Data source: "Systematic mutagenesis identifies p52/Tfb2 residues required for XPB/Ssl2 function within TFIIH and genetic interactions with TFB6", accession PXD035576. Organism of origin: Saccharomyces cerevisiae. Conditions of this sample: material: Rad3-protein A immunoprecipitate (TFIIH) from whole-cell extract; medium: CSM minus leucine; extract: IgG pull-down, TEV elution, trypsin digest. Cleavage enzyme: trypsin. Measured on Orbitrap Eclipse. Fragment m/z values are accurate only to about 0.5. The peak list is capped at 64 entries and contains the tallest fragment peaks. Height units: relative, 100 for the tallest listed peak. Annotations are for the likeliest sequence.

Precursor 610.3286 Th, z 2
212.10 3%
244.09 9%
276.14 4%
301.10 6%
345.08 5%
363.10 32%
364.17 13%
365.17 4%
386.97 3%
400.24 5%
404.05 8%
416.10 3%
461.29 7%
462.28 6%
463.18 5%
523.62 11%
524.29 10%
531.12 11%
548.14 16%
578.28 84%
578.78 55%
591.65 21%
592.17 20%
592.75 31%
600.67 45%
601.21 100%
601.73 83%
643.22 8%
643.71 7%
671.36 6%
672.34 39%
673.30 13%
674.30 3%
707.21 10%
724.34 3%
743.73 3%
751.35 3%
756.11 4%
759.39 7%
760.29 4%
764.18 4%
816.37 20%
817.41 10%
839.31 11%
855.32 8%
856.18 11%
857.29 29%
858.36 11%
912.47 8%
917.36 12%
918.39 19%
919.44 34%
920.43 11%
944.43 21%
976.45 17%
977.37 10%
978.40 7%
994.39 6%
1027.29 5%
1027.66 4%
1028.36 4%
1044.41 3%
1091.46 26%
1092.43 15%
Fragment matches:
244.09,y2
276.14,b2
363.10,b3
416.10,y4
531.12,b4-H2O
601.21,p-H2O++
671.36,y7
839.31,y8-H2O
857.29,y8 or b8-H2O
944.43,y9
976.45,b9
977.37,b9 isotope
1091.46,y10
1092.43,y10 isotope
Sequence: KM[Oxidation]SWAAIATPK, probability 99%
Formula: C55H90N14O15S
Bond coverage: 6 of 10
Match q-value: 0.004
Protein: RNA polymerase II degradation factor 1 (DEF1, P35732)
Position in protein: 241-251
Taxon: Saccharomyces cerevisiae
Residues the ladder does not order: A5-I7, A8-T9, P10-K11